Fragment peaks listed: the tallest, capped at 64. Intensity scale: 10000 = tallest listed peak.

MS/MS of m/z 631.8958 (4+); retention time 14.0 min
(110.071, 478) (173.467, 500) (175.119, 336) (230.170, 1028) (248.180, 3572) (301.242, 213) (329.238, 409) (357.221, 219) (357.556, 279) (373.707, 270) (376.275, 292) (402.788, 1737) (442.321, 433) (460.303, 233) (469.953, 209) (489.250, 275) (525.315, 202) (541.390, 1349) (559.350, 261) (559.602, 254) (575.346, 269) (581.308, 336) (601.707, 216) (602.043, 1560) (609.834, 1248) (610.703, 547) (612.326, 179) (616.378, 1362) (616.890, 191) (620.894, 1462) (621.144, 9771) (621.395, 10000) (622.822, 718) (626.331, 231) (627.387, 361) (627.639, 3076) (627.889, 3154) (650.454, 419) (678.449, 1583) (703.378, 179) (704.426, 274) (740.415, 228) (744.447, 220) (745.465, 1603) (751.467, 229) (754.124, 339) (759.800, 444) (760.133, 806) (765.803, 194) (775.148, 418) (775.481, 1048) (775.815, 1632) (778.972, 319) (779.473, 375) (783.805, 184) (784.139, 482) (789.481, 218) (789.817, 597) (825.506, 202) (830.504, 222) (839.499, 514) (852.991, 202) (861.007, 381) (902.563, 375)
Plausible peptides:
1. [+229.1629]-VIVHPSIK[+229.1629]TD[+57.0215]DAK[+229.1629]K[+229.1629] (0.65)
2. [+229.1629]-VIVHPSIK[+229.1629]TDD[+57.0215]AK[+229.1629]K[+229.1629] (0.05)
3. none of these (0.30)
Too few site-determining ions to place the modification firmly.
Neutral mass: 2523.554 Da
Assignments for the leading candidate:
627.889: precursor-17^4+ iso1
627.639: precursor-17^4+
402.788: y(3)^2+
678.449: b(4)
616.378: y(10)^3+
541.390: b(3)
775.481: y(7)^2+
230.170: cleaved tag
110.071: Imm-H
442.321: b(2)
650.454: a(4)
329.238: b(1)
861.007: b(11)^2+
902.563: y(4)-17
627.387: precursor-18^4+
376.275: y(1)
460.303: y(4)^2+
744.447: internal-IK[+229.1629]TD[+57.0215]
301.242: a(1)

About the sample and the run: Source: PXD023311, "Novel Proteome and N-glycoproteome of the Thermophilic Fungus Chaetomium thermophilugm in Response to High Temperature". Taxon: Thermochaetoides thermophila. Conditions of this sample: strain: CGMCC 3.17990; material: mycelium; medium: CCM medium; time: 3 days growth; temperature: 30, 50 and 55 °C mixed in one TMT set; fraction: 1. Enzyme used for proteolysis: trypsin. Tandem mass spectra were obtained on Q Exactive Plus by means of HCD fragmentation.